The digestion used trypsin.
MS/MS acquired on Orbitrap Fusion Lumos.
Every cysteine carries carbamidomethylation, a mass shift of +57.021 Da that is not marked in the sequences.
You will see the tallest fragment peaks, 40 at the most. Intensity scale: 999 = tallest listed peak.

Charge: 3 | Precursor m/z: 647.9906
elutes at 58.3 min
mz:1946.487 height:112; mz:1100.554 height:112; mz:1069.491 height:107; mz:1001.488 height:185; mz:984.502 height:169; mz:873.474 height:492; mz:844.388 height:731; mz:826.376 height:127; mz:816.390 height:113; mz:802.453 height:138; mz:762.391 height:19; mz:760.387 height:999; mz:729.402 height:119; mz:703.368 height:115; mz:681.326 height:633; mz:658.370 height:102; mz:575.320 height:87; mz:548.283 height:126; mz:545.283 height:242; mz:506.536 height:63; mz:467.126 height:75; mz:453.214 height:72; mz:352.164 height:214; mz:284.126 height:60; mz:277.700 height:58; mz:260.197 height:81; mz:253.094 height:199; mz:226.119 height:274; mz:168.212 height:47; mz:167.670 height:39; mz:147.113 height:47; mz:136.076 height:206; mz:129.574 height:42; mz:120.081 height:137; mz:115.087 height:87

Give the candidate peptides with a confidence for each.
DHVTLDYPQLGGEQELK
Conf.: 99%

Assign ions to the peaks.
147.113 y1
260.197 y2
703.368 y6
760.387 y7
873.474 y8
253.094 b2
352.164 b3
453.214 b4
681.326 b6
844.388 b7
1069.491 b9
984.502 y9-NH3
548.283 b5-H2O
826.376 b7-H2O
816.390 a7
226.119 internal PQ
136.076 imm(Y)

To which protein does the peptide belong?
cysteine desulfurase (E1948_03610, A0AAE2ZW58), residues 215 to 231 (other genes whose proteins hold it: 5).

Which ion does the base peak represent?
For m/z 760.387, the assignment is y7: the last 7 residues (GGEQELK), charge 1+.

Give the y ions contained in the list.
y1, y2, y6, y7 and y8.

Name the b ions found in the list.
b2, b3, b4, b6, b7 and b9.